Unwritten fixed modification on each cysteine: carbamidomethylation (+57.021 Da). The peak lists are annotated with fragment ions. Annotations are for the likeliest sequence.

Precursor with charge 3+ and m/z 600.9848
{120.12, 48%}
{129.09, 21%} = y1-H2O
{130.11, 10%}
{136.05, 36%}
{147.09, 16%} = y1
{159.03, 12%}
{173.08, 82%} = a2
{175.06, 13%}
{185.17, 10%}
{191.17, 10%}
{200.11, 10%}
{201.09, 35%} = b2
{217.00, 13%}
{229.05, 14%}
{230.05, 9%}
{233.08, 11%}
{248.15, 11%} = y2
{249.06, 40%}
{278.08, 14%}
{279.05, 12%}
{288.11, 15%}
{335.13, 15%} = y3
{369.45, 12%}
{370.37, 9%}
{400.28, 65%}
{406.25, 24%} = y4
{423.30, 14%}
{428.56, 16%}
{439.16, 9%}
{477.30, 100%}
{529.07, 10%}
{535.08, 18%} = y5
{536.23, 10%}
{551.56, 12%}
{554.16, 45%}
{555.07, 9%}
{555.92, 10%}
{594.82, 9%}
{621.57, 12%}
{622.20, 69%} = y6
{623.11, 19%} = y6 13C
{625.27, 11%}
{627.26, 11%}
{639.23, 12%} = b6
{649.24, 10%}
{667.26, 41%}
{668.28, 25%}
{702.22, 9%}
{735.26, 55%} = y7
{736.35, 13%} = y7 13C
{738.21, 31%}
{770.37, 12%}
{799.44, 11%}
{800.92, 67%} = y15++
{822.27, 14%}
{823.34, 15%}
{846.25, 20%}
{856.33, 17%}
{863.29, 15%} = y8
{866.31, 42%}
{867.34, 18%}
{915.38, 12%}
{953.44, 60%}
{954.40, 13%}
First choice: TVPPMLDLAQISEASTK
Reliability: confident
PTMs: none | Formula: C78H133N19O27S | Cleavages seen: 10 of 16 | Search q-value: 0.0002 | Protein: Eukaryotic translation initiation factor 3 subunit F-1 (eIF3f1, Q9VN50) | Location: 182-198 | Neutral mass: 1799.933 Da | Order not shown by the fragments: T1-V2, P3-L6, D7-A9

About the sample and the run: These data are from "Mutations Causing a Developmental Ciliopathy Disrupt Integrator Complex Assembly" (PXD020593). The study's record names Drosophila melanogaster and Homo sapiens. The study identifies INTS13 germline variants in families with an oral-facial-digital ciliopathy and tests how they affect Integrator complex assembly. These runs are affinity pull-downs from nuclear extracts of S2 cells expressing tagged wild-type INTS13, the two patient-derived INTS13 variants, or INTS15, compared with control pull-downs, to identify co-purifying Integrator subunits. Recorded for this sample: strain: S2. The proteins had been digested by trypsin. What were the spectra measured on? Orbitrap Fusion. The fragment scans are low resolution (about ±0.5 m/z).